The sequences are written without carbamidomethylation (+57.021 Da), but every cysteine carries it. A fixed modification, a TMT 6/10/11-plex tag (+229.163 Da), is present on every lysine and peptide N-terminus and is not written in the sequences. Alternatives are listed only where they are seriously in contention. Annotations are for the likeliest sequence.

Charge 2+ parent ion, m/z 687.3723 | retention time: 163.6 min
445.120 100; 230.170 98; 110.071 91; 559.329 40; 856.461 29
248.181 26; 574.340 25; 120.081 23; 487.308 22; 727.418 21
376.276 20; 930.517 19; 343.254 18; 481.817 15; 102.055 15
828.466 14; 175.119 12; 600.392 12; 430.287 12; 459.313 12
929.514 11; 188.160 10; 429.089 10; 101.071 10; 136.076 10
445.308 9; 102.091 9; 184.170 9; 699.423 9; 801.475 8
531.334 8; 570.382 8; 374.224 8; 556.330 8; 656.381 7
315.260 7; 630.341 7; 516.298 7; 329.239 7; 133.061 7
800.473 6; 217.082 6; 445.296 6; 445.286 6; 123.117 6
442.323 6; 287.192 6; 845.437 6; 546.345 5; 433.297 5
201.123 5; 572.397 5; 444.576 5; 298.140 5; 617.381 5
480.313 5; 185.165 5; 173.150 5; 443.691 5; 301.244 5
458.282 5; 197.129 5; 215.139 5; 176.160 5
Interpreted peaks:
343.254 b1
430.287 b2
559.329 b3
656.381 b4
727.418 b5
856.461 b6
315.260 a1
531.334 a3
699.423 a5
828.466 a6
102.055 imm(E)
230.170 whole tag
Peptide call: LSEPAELTDAV
Probability: 99%
Modifications: only the fixed ones | Bonds covered: 6 of 10 | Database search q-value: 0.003 | Observed mass: 1372.730 Da | Peptide ends: one end was not made by the enzyme

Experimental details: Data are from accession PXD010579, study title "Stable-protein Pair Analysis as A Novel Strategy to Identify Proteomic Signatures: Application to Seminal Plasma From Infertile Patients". This sample is of Homo sapiens origin. The study sought seminal plasma proteome signatures of infertile men grouped by semen parameters (normozoospermic, asthenozoospermic, oligozoospermic, azoospermic; 4 each). It used TMT 10-plex quantification in two multiplex pools, each with 8 patient samples plus a pooled internal control, and analysed stable-protein pairs. The single deposited run is one multiplexed pool mixing several patient groups. Cell-free seminal plasma; reduction with TCEP, alkylation with IAA, acetone precipitation, trypsin digestion; TMT 10-plex labelling, C18 clean-up; nano-LC C18 320 min gradient on LTQ-Orbitrap Velos, positive mode, top-50 HCD MS2. Sample details: material: seminal plasma. The enzyme used for digestion was trypsin. Instrument = LTQ Orbitrap Velos; fragmentation = HCD.